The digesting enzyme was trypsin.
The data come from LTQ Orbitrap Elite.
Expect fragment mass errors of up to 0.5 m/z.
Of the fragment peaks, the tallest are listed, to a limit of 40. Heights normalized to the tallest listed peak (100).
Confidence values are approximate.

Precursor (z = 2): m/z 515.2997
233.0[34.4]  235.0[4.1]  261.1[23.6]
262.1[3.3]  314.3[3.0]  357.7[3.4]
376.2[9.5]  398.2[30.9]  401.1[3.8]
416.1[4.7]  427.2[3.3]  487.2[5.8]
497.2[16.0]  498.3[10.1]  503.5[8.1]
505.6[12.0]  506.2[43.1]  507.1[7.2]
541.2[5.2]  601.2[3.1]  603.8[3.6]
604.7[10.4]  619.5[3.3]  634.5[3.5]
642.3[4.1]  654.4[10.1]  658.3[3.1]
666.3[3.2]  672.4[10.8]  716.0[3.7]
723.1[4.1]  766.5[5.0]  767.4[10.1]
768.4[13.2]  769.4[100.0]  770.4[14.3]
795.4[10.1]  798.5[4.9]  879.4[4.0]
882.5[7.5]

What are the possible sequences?
FLDINLYK(+4), 99%

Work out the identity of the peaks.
{"y2": 314.3, "y3": 427.2, "y4": 541.2, "y5": 654.4, "y6": 769.4, "y7": 882.5, "b2": 261.1, "b3": 376.2, "b7": 879.4, "a2": 233.0, "precursor-H2O 2+": 506.2, "y6 iso1": 770.4}

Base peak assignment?
m/z 769.4 = y6; the last 6 residues (DINLYK), charge 1+.